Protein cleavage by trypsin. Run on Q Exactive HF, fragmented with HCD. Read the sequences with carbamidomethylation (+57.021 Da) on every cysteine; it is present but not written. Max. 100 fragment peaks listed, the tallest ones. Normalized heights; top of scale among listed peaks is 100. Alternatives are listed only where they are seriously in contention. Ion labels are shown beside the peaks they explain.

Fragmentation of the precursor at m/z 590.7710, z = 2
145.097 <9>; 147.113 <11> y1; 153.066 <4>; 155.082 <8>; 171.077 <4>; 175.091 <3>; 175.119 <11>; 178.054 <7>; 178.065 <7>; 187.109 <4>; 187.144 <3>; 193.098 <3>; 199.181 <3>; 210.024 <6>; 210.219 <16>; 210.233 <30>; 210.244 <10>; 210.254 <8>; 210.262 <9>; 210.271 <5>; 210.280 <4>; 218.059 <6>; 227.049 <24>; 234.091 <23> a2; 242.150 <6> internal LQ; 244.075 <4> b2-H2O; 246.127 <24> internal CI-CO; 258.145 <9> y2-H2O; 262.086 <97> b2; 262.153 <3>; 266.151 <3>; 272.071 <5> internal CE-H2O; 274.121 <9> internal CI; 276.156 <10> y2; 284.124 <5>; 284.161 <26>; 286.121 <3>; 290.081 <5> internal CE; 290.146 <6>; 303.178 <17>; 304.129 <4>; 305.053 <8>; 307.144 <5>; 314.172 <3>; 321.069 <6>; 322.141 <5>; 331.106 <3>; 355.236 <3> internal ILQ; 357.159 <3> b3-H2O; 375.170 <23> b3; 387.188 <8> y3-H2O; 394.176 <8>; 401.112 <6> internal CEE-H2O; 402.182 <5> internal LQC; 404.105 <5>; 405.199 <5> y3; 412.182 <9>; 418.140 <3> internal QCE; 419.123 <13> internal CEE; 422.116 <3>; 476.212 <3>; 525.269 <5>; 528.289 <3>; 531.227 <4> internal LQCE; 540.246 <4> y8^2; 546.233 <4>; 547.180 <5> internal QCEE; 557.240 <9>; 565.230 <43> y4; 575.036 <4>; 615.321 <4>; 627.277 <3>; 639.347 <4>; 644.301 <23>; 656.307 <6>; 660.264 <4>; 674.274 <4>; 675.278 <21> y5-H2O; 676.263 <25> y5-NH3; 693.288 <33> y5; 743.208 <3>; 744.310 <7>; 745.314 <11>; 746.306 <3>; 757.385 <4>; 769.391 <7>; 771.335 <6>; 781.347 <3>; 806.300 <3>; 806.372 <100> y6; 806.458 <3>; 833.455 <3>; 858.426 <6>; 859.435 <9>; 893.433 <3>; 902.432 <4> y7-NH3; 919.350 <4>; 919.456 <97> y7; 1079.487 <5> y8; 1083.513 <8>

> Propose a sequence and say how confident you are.
TCILQCEEK 99%

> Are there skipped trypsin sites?
No missed cleavages.

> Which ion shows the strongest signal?
That peak, m/z 806.372, is y6: the last 6 residues (LQCEEK), charge 1+.

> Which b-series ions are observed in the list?
b2 and b3.